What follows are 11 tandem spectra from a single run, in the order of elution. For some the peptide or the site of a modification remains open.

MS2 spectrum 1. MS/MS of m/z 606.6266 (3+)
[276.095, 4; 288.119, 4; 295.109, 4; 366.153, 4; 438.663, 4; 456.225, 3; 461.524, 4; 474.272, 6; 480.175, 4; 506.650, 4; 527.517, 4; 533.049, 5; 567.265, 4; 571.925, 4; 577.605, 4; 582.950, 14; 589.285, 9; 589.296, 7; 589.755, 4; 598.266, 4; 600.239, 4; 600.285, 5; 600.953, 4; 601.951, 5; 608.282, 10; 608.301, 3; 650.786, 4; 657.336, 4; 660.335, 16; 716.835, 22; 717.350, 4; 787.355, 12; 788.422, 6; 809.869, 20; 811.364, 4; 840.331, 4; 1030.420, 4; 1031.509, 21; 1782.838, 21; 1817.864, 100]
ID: AKGETNADAGDKAN[Deamidated]DAIR, 0.90
Source protein: NAD-specific glutamate dehydrogenase GdhZ (gdhZ, A0A0H3C571) | Location: 1095-1112 | Neutral mass: 1816.858 Da
Peak assignments: 474.272 = y4, 589.296 = y5, 660.335 = y6, 788.422 = y7, 1031.509 = y10, 716.835 = y14 2+, 809.869 = y16 2+, 582.950 = y17 3+, 787.355 = b8, 600.285 = y12-H2O 2+, 600.953 = precursor-NH3 3+, 1817.864 = precursor, 288.119 = int GET

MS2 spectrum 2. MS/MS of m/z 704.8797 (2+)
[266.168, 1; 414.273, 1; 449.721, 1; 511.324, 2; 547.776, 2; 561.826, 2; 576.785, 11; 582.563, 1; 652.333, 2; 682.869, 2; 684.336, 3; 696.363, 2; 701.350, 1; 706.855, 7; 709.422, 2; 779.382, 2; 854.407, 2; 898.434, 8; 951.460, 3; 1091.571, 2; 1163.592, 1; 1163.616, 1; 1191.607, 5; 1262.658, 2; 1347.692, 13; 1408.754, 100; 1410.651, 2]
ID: TADNAARPTPPVAK, 0.90
Source protein: Protease II PtrB (ptrB, A0A0H3C724) | Location: 31-44 | Neutral mass: 1407.745 Da
Peak assignments: 414.273 = y4, 511.324 = y5, 709.422 = y7, 898.434 = b9, 449.721 = b9 2+, 1191.607 = b12, 1262.658 = b13, 779.382 = b8-H2O, 1163.616 = a12, 696.363 = precursor-NH3 2+, 1408.754 = precursor

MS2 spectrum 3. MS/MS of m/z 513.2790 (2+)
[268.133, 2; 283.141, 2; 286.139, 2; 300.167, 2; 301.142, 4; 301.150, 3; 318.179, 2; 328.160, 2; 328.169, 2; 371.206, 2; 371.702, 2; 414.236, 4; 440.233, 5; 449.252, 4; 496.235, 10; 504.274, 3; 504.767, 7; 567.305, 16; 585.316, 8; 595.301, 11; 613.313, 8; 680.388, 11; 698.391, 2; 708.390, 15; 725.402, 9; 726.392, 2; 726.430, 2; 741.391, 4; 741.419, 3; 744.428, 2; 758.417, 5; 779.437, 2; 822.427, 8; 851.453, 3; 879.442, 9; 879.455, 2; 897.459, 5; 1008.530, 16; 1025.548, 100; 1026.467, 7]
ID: unknown
Neutral mass: 1024.543 Da

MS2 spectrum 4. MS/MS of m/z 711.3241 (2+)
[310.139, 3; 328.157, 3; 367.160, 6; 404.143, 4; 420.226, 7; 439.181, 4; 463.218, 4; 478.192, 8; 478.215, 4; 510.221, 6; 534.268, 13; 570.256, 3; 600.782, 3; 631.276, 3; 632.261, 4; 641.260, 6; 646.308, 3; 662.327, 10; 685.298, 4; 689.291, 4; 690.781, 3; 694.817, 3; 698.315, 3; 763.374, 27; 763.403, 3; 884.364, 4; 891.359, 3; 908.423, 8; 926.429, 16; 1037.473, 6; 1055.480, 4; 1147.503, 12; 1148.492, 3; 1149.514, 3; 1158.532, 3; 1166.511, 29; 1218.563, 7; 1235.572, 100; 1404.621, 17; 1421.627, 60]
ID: GEPT[Dehydrated]EYTQNC[Carbamidomethyl]IK, 0.85; something unlisted, 0.15
Source protein: SapC surface layer protein (CCNA_00215, A0A0H3C4Q7) | Location: 144-155 | Neutral mass: 1420.634 Da
Peak assignments: 420.226 = y3, 534.268 = y4, 662.327 = y5, 763.374 = y6, 926.429 = y7, 1055.480 = y8, 1235.572 = y10, 367.160 = b4, 908.423 = y7-H2O, 1037.473 = y8-H2O, 478.192 = b5-H2O, 641.260 = b6-H2O, 1421.627 = precursor, 310.139 = int EPT[Dehydrated], 439.181 = int EPT[Dehydrated]E

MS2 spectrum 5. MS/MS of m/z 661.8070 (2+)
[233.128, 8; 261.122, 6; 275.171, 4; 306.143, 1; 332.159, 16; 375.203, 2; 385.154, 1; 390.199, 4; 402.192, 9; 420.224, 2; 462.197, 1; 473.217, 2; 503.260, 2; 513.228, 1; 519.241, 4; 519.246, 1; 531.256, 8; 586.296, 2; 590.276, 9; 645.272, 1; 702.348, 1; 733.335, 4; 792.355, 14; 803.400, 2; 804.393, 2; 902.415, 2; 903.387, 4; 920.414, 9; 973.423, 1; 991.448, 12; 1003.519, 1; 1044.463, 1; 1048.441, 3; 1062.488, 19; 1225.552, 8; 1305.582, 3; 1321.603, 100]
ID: PYAAQMAAEDAGK, 0.99
Source protein: Small ribosomal subunit protein uS11 (rpsK, B8H4F7) | Location: 60-72 | Neutral mass: 1321.599 Da
Peak assignments: 275.171 = y3, 390.199 = y4, 519.241 = y5, 590.276 = y6, 792.355 = y8, 920.414 = y9, 991.448 = y10, 1062.488 = y11, 1225.552 = y12, 261.122 = b2, 332.159 = b3, 531.256 = b5, 733.335 = b7, 1048.441 = b10, 903.387 = y9-NH3, 645.272 = b6-NH3, 233.128 = a2, 503.260 = a5, 306.143 = int YAA

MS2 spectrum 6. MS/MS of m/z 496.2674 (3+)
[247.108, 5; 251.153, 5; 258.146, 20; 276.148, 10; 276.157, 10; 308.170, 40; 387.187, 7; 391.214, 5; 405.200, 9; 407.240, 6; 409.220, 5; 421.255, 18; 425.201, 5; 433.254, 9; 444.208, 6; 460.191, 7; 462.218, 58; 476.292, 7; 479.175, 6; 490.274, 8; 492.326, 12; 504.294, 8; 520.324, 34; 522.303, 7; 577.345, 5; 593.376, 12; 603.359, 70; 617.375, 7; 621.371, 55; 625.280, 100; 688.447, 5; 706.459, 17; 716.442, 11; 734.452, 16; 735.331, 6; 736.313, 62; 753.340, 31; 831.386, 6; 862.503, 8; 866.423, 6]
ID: LGHLVTLQYGEEK, 0.99
Source protein: Large ribosomal subunit protein bL25 (rplY, B8GZU9) | Location: 59-71 | Neutral mass: 1485.780 Da
Peak assignments: 276.157 = y2, 405.200 = y3, 462.218 = y4, 625.280 = y5, 753.340 = y6, 866.423 = y7, 308.170 = b3, 421.255 = b4, 520.324 = b5, 621.371 = b6, 734.452 = b7, 862.503 = b8, 258.146 = y2-H2O, 387.187 = y3-H2O, 444.208 = y4-H2O, 735.331 = y6-H2O, 736.313 = y6-NH3, 425.201 = y7-NH3 2+, 603.359 = b6-H2O, 716.442 = b7-H2O, 492.326 = a5, 593.376 = a6, 706.459 = a7, 407.240 = int GHLV, 479.175 = int YGEE

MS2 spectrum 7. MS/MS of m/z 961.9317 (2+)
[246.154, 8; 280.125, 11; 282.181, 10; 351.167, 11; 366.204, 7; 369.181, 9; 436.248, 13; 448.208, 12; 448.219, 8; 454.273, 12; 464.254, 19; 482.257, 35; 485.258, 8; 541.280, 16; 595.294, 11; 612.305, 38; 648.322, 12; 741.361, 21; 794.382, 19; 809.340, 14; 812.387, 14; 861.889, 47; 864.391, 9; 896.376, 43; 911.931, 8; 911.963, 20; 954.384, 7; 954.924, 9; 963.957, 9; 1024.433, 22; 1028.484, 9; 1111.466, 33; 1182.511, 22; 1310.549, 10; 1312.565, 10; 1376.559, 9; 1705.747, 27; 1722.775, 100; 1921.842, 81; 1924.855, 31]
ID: no confident match
Neutral mass: 1921.849 Da

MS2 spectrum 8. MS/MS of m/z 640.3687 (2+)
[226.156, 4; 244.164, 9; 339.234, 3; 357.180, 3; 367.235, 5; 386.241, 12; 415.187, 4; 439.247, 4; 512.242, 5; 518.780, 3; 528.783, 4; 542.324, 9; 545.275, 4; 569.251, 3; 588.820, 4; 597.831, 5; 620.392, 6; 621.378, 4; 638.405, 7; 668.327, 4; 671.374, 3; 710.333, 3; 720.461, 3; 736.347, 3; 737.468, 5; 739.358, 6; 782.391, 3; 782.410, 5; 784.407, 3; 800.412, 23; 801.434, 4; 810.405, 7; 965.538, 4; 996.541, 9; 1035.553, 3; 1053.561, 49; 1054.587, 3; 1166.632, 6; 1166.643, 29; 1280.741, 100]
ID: IIGT[Dehydrated]IEEGVAAPK, 0.85; something unlisted, 0.15
Source protein: Transcription termination/antitermination protein NusG (nusG, A0A0H3CCY8) | Location: 114-126 | Neutral mass: 1278.723 Da
Peak assignments: 244.164 = y2, 386.241 = y4, 542.324 = y6, 671.374 = y7, 800.412 = y8, 996.541 = y10, 1053.561 = y11, 1166.643 = y12, 367.235 = b4, 965.538 = b10, 226.156 = y2-H2O, 782.410 = y8-H2O, 1035.553 = y11-H2O, 357.180 = int EGVA

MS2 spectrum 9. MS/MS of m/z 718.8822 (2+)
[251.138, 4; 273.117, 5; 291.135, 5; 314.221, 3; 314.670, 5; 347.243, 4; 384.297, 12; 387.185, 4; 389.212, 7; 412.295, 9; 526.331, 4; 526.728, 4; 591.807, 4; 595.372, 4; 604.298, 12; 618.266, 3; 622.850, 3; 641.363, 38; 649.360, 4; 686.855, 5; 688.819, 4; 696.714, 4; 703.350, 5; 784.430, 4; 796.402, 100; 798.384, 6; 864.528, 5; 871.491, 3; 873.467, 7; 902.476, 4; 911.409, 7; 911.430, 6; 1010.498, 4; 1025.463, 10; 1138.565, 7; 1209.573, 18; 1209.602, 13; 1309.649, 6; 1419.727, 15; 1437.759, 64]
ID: KVALNDPYFVDR, 0.99
Source protein: Citrate synthase (CCNA_01983, A0A0H3C985) | Location: 343-354 | Neutral mass: 1435.750 Da
Peak assignments: 389.212 = y3, 796.402 = y6, 911.430 = y7, 1025.463 = y8, 1138.565 = y9, 1209.602 = y10, 412.295 = b4, 526.331 = b5, 641.363 = b6, 273.117 = y2-NH3, 384.297 = a4

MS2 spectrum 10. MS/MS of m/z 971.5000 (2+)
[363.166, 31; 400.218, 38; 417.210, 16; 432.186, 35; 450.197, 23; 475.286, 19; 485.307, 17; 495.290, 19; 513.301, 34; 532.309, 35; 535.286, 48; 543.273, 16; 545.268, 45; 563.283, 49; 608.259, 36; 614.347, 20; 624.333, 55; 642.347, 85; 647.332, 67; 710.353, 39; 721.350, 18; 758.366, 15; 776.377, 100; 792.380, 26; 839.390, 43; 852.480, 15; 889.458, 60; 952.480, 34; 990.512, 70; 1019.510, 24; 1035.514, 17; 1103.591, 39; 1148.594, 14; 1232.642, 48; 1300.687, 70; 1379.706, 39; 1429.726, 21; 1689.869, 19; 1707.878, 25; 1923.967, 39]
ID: YAQSLFELTIEN[Deamidated]GSLQK, 0.90
Source protein: ATP synthase subunit delta (atpH, B8H5I3) | Location: 14-30 | Neutral mass: 1940.985 Da
Peak assignments: 475.286 = y4, 532.309 = y5, 647.332 = y6, 776.377 = y7, 889.458 = y8, 990.512 = y9, 1103.591 = y10, 1232.642 = y11, 1379.706 = y12, 1707.878 = y15, 363.166 = b3, 450.197 = b4, 563.283 = b5, 710.353 = b6, 839.390 = b7, 952.480 = b8, 758.366 = y7-H2O, 1689.869 = y15-H2O, 432.186 = b4-H2O, 545.268 = b5-H2O, 1035.514 = b9-H2O, 1148.594 = b10-H2O, 535.286 = a5, 400.218 = int AQSL

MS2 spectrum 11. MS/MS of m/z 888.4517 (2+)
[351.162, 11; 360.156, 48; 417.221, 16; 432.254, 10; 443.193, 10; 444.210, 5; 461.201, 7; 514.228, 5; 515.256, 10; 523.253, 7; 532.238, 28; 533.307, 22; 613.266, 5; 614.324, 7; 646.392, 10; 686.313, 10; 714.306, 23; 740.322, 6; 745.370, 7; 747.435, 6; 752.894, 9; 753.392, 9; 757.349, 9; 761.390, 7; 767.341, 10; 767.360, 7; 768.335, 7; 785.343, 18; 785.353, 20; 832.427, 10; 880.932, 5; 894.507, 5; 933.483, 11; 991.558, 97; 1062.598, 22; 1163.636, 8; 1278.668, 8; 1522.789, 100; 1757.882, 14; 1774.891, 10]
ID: N[Ammonia-loss]GVPFDTAPFTITSGIR, 0.70; something unlisted, 0.30
Neutral mass: 1774.889 Da
Peak assignments: 432.254 = y4, 533.307 = y5, 646.392 = y6, 747.435 = y7, 894.507 = y8, 991.558 = y9, 1062.598 = y10, 1163.636 = y11, 1278.668 = y12, 1522.789 = y14, 351.162 = b4, 613.266 = b6, 714.306 = b7, 785.343 = b8, 752.894 = y14-H2O 2+, 753.392 = y14-NH3 2+, 767.341 = b8-H2O, 768.335 = b8-NH3, 686.313 = a7, 757.349 = a8, 360.156 = int PFD, 461.201 = int PFDT, 532.238 = int PFDTA

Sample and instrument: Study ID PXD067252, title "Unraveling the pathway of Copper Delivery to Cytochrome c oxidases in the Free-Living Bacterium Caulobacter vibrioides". In terms of species, the sample is from Caulobacter vibrioides NA1000. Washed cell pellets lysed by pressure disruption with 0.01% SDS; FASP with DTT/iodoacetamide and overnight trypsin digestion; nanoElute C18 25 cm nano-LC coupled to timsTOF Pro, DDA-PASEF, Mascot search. Sample conditions: strain: NA1000; material: whole cells. Proteolytic enzyme: trypsin. Instrument: timsTOF Pro.